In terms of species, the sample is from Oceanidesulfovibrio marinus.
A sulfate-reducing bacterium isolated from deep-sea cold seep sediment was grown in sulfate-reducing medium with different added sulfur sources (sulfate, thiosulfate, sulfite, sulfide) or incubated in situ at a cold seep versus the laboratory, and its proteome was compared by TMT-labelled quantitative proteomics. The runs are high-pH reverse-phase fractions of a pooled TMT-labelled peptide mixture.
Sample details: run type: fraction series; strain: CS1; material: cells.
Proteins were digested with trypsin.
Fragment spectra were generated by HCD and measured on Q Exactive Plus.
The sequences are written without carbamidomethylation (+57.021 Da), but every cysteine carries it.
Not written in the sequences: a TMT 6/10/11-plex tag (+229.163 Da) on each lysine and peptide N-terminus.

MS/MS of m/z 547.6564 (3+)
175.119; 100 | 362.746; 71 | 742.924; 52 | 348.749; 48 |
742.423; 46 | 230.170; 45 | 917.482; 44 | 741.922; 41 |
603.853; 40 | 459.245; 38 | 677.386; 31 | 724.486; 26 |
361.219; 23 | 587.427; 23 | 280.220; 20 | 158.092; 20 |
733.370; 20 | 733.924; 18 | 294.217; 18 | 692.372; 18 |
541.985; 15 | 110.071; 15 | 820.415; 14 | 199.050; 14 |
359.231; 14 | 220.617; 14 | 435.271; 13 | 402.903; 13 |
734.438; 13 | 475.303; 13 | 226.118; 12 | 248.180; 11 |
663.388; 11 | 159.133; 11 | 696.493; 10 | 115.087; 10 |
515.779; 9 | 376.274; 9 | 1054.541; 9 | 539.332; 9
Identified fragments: 175.119 is y1, 362.746 is b2^2, 230.170 is intact tag, 917.482 is y7, 603.853 is b6^2, 459.245 is y7^2, 677.386 is b7^2, 724.486 is b2, 587.427 is b1, 158.092 is y1-NH3, 733.924 is b8^2, 294.217 is b1^2, 692.372 is y5, 541.985 is precursor-NH3^3, 110.071 is immonium H, 435.271 is y3, 475.303 is b4^2, 226.118 is int. PQ, 696.493 is a2, 1054.541 is y8, 539.332 is b5^2
First choice: KHPQQEFIR (good)
Mods: only the fixed ones
Calculated mass: 1639.9564 Da
Intensity explained: 60%
Protein match: ATP-dependent Clp protease ATP-binding subunit ClpX (clpX, A0A6P1ZF81)
Observed mass: 1639.947 Da
Residues whose order the peaks leave open: P3-Q4